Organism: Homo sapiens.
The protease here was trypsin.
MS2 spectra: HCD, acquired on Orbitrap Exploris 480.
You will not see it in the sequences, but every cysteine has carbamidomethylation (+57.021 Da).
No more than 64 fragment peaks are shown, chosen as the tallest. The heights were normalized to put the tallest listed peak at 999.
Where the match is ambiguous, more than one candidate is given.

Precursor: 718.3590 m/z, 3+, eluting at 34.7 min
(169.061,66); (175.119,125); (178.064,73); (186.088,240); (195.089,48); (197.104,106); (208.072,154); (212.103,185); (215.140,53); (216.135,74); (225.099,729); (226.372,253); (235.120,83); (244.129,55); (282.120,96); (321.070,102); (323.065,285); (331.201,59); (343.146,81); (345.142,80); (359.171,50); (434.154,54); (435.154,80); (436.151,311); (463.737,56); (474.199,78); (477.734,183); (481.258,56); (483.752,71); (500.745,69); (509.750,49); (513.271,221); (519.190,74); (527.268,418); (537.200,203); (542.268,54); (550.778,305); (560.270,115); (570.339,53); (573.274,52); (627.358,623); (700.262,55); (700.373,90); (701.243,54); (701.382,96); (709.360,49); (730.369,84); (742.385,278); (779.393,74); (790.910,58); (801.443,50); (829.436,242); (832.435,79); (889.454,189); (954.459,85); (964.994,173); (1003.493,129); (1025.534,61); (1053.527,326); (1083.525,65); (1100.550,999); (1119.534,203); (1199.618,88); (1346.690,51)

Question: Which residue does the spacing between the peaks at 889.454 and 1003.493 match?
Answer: The difference is 114.039, which corresponds to asparagine (N), residue mass 114.043.

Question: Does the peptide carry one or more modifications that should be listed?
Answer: Yes, it is modified: deamidation on N13.

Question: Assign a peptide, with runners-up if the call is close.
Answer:
* SHGYKPHFVPNFN[+0.9840]GPNAIR, very strong

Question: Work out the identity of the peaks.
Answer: 175.119 is y(1) | 186.088 is internal NA | 195.089 is internal HG | 197.104 is a(2) | 212.103 is internal PN | 225.099 is b(2) | 235.120 is internal PH | 282.120 is b(3) | 359.171 is internal PNF | 474.199 is internal PNFN[+0.9840] | 477.734 is b(8)^2+ | 481.258 is internal PHFV | 527.268 is b(9)^2+ | 542.268 is y(10)-NH3^2+ | 550.778 is y(10)^2+ | 570.339 is y(5) | 573.274 is b(5) | 627.358 is y(6) | 742.385 is y(7) | 790.910 is y(14)^2+ | 889.454 is y(8) | 954.459 is b(8) | 964.994 is y(17)^2+ | 1003.493 is y(9) | 1025.534 is a(9) | 1053.527 is b(9) | 1083.525 is y(10)-NH3 | 1100.550 is y(10) | 1199.618 is y(11) | 1346.690 is y(12)